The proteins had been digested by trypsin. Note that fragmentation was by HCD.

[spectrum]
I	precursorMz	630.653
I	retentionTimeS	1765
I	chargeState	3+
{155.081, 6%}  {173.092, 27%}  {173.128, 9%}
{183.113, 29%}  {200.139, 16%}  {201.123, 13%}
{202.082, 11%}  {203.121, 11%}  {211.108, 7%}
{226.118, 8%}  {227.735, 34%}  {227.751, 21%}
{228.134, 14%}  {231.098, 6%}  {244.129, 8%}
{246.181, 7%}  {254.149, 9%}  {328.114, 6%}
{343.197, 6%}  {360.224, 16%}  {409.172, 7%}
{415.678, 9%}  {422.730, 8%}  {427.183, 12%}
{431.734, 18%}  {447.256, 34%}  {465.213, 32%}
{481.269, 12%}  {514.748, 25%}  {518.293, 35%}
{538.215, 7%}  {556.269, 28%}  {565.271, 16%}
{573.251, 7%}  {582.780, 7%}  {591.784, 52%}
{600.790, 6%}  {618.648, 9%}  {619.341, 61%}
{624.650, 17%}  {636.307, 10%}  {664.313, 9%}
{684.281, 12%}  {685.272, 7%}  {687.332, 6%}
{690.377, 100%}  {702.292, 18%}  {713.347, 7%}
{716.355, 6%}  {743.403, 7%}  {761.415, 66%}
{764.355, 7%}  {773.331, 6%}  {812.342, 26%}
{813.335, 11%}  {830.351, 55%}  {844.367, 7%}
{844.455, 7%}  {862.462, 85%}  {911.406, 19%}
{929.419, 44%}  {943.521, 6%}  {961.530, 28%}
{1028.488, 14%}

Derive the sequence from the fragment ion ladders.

Precursor m/z 630.653, charge 3+, neutral mass 1888.937 Da.

y series from the C-terminal end, starting value H2O + H+ (19.018):
y2 246.181: +227.163 = a gap (could be K + V, in either order)
y3 360.224: +114.043 = N
y4 447.256: +87.032 = S
y5 518.293: +71.037 = A
y6 619.341: +101.048 = T
y7 690.377: +71.036 = A
y8 761.415: +71.038 = A
y9 862.462: +101.047 = T
y10 961.530: +99.068 = V
What is left from the last y ion to MH+: 928.41 = a gap, not read here

Here is the b series, read from the N-terminus and starting from a proton (1.007):
b2 228.134: +227.127 = a gap (could be A + R, or L/I + N, or Q + V, in either order)
b? 573.251: +345.117 = a gap, not read here
b? 702.292: +129.041 = E
b? 773.331: +71.039 = A
b? 830.351: +57.020 = G
b? 929.419: +99.068 = V
b? 1028.488: +99.069 = V

These steps get as far as (227.127 Da)(345.117 Da)EAGVVTAATASN(227.163 Da), leaving the gaps open.

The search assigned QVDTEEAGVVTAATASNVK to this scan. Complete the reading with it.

- QV: calculated 227.127, observed 227.127
- DTE: calculated 345.117, observed 345.117
- VK: calculated 227.163, observed 227.163
Its calculated mass is 1888.938 Da, and the precursor gives 1888.937.

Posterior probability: 99%
Fragment annotation: 155.081 [internal TA-H2O]; 173.092 [internal TA]; 173.128 [internal VT-CO]; 183.113 [internal VT-H2O]; 200.139 [a2]; 201.123 [internal VT]; 202.082 [internal SN]; 211.108 [b2-NH3]; 226.118 [internal TAA-H2O]; 228.134 [b2]; 231.098 [internal TE]; 244.129 [internal TAA]; 246.181 [y2]; 343.197 [y3-NH3]; 360.224 [y3]; 422.730 [y9-H2O++]; 427.183 [b4-NH3]; 431.734 [y9++]; 447.256 [y4]; 481.269 [y10++]; 518.293 [y5]; 573.251 [b5]; 619.341 [y6]; 624.650 [precursor-H2O+++]; 684.281 [b6-H2O]; 685.272 [b6-NH3]; 690.377 [y7]; 702.292 [b6]; 743.403 [y8-H2O]; 761.415 [y8]; 773.331 [b7]; 812.342 [b8-H2O]; 830.351 [b8]; 844.455 [y9-H2O]; 862.462 [y9]; 911.406 [b9-H2O]; 929.419 [b9]; 943.521 [y10-H2O]; 961.530 [y10]; 1028.488 [b10]